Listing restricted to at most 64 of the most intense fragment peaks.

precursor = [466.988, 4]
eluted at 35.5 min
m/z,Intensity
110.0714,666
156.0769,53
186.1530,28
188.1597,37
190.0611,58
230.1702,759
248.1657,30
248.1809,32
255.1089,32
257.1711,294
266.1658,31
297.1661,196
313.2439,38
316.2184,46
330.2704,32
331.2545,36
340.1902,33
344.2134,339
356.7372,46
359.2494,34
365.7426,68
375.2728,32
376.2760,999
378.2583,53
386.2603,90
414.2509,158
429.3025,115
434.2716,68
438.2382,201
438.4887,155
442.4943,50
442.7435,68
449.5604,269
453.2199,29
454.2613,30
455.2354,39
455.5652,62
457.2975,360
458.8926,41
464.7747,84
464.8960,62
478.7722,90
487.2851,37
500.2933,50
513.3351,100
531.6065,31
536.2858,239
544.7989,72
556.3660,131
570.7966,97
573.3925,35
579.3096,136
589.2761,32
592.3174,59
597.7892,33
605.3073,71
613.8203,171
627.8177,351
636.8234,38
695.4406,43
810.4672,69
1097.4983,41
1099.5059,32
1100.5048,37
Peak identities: 376.2760 [y1]; 513.3351 [y2]; 257.1711 [y2²⁺]; 344.2134 [b1]; 457.2975 [b2]; 556.3660 [b3]; 356.7372 [b4²⁺]; 414.2509 [b5²⁺]; 478.7722 [b6²⁺]; 536.2858 [b7²⁺]; 359.2494 [y1-NH3]; 695.4406 [b4-NH3]; 810.4672 [b5-NH3]; 570.7966 [b8-H3PO4²⁺]; 627.8177 [b9-H3PO4²⁺]; 316.2184 [a1]; 429.3025 [a2]; 442.4943 [precursor-H3PO4⁴⁺]; 110.0714 [immonium H]; 230.1702 [cleaved tag]; 442.7435 [precursor-H3PO4⁴⁺ iso1]
Suggested sequence: (+229.16)-NIVRDEDS(+79.97)NHK(+229.16)
Posterior probability: 99%
Modified residues: a TMT 6/10/11-plex tag on the N-terminus, phosphorylation on S8 and a TMT 6/10/11-plex tag on K11
Theoretical neutral mass: 1863.9246 Da
Bond coverage: 9 of 10
Precursor neutral mass: 1863.923 Da

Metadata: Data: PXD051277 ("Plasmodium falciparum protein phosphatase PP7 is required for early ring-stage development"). Material from Plasmodium falciparum 3D7 was analysed. The sample: strain: 3D7 DiCre PP7-HA:loxP; material: schizonts (saponin-lysed parasite pellet); medium: RPMI 1640 with Albumax II in human erythrocytes; extract: SMOAC phosphopeptide enrichment, basic reversed-phase fractionation; tmt channels: vehicle (DMSO) vs rapamycin-induced PP7 disruption, 5 each; fraction: fraction 4. Cleavage enzyme: trypsin. Fragmentation: HCD; instrument: Orbitrap Eclipse.